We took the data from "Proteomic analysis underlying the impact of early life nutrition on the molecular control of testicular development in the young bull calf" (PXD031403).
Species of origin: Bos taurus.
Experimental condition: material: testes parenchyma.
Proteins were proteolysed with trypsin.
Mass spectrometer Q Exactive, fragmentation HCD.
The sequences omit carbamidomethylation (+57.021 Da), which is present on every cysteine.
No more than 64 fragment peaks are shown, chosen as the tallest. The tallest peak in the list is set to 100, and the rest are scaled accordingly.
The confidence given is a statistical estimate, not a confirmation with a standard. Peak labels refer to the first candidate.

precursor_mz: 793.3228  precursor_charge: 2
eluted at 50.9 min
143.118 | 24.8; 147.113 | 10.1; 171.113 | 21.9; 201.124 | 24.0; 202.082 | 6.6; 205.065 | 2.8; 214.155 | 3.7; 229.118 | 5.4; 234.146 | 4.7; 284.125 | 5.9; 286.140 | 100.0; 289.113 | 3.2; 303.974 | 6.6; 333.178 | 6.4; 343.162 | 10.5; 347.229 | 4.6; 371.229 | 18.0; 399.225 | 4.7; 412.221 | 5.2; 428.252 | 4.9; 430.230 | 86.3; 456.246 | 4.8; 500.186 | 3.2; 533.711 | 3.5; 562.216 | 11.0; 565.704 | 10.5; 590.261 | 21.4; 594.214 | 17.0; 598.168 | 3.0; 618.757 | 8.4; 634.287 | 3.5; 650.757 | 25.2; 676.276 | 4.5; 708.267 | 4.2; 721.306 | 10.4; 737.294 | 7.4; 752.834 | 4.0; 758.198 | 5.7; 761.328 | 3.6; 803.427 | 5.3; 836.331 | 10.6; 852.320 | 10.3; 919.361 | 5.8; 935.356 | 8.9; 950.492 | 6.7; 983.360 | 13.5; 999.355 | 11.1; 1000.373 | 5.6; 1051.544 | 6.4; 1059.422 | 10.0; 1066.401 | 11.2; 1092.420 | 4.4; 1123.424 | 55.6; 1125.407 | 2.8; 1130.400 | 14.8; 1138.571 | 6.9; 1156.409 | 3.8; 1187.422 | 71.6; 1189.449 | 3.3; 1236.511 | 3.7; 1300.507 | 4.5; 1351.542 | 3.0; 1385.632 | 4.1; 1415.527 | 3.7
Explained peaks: 147.113: y1 +K, 333.178: y3 +GE, 430.230: y4 +P, 590.261: y5 +C, 721.306: y6 +M, 836.331: y7 +D, 983.360: y8 +M[+15.9949], 1130.400: y9 +M[+15.9949], 565.704: y9^2+, 1187.422: y10 +G, 594.214: y10^2+, 1300.507: y11 +I, 650.757: y11^2+, 1415.527: y12 +D, 708.267: y12^2+, 171.113: b2 +GL, 286.140: b3 +D, 399.225: b4 +I, 456.246: b5 +G, 1156.409: b10, 412.221: y4-H2O, 919.361: y8-CH4SO, 1066.401: y9-CH4SO, 1123.424: y10-CH4SO, 562.216: y10-CH4SO^2+, 1236.511: y11-CH4SO, 618.757: y11-CH4SO^2+, 1351.542: y12-CH4SO, 676.276: y12-CH4SO^2+, 1092.420: b10-CH4SO, 143.118: a2, 371.229: a4, 428.252: a5, 761.328: p-CH4SO^2+, 201.124: internal LD-CO, 205.065: internal GM[+15.9949], 229.118: internal LD, 284.125: internal PGE
Putative IDs:
1. GLDIGM[+15.9949]M[+15.9949]DMCPGEK, weak, 60%
2. GLDIGM[+15.9949]MDM[+15.9949]CPGEK, very weak, 20%
3. GLDIGMM[+15.9949]DM[+15.9949]CPGEK, very weak, 20%
These differ only in where the modification sits.
Species: Bos taurus; Observed mass: 1584.631 Da